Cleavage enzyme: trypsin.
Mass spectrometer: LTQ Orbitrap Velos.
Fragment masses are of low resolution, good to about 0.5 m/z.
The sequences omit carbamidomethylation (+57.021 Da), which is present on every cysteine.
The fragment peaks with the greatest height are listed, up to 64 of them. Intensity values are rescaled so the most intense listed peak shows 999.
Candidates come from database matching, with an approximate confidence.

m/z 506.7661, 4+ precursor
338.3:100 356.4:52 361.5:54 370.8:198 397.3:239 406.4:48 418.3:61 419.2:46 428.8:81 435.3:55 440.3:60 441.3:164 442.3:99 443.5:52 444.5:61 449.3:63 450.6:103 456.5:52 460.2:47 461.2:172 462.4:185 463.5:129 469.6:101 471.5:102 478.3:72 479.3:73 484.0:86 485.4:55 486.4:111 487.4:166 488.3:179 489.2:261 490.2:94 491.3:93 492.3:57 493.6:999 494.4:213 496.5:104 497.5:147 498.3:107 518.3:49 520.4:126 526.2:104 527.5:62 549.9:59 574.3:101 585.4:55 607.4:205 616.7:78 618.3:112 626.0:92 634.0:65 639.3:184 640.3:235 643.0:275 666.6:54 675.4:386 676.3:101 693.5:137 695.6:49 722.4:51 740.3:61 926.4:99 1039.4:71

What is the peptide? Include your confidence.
{"LGPEEITADIPNVGEAALSK": "99%"}

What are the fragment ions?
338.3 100 y7++
356.4 52 none
361.5 54 none
370.8 198 none
397.3 239 b4+
406.4 48 none
418.3 61 y4+
419.2 46 none
428.8 81 none
435.3 55 none
440.3 60 none
441.3 164 none
442.3 99 none
443.5 52 none
444.5 61 none
449.3 63 none
450.6 103 none
456.5 52 none
460.2 47 none
461.2 172 none
462.4 185 none
463.5 129 none
469.6 101 none
471.5 102 none
478.3 72 none
479.3 73 none
484.0 86 none
485.4 55 none
486.4 111 none
487.4 166 none
488.3 179 none
489.2 261 y5+
490.2 94 y5+ isotope
491.3 93 none
492.3 57 none
493.6 999 y10++
494.4 213 none
496.5 104 none
497.5 147 none
498.3 107 none
518.3 49 none
520.4 126 b10++
526.2 104 b5+
527.5 62 none
549.9 59 y11++
574.3 101 none
585.4 55 none
607.4 205 y12++
616.7 78 none
618.3 112 y6+
626.0 92 b12++
634.0 65 none
639.3 184 b6+
640.3 235 none
643.0 275 y13++
666.6 54 none
675.4 386 y7+
676.3 101 y7+ isotope
693.5 137 y14++
695.6 49 none
722.4 51 b7-H2O+
740.3 61 b7+
926.4 99 b9+
1039.4 71 b10+

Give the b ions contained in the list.
b4, b5, b6, b7, b9, b10 and b12.

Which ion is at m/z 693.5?
m/z 693.5: y14++, the last 14 residues (TADIPNVGEAALSK), charge 2+.